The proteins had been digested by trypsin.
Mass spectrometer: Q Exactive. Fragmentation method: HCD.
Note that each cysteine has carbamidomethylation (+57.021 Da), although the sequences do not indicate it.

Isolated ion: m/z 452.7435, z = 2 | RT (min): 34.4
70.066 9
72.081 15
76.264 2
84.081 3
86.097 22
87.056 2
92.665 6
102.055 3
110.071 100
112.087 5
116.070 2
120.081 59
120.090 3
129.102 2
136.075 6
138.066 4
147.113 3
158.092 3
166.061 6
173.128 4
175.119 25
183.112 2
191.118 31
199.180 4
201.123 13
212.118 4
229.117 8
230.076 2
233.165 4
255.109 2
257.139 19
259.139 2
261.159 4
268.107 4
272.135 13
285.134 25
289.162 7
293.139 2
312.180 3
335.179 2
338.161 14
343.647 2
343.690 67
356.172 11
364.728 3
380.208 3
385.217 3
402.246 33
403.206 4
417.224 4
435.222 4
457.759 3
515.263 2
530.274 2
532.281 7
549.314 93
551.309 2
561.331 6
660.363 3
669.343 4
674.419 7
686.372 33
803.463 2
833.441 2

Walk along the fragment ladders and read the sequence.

Converting the precursor at m/z 452.7435 (2+) to neutral mass gives 903.472 Da.

The y series goes from the C-terminus, and its starting value is water plus a proton (19.018):
y1 175.119: +156.101 = R
y2 289.162: +114.043 = N
y3 402.246: +113.084 = L/I
y4 549.314: +147.068 = F
y5 686.372: +137.058 = H
y6 833.441: +147.069 = F
What remains between the final y ion and the whole peptide (MH+)? 71.04 = A

The peptide AFHFLNR is the match, with a theoretical mass of 903.472 Da. Telling L from I takes more than these masses.

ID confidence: 0.99
Labelled peaks:
imm. H	110.07
y4	549.31
y5(2+)	343.69
imm. F	120.08
y3	402.25
y5	686.37
a2	191.12
internal FH	285.13
y1	175.12
imm. L/I	86.10
internal FH-CO	257.14
b3-H2O	338.16
y2-NH3	272.14
b3	356.17
y2	289.16
imm. R-NH3	112.09
y6(2+)	417.22
internal FL-CO	233.17
y5-NH3	669.34
internal FL	261.16
y1-NH3	158.09
y3-NH3	385.22
y5-NH3(2+)	335.18
y6	833.44
imm. N	87.06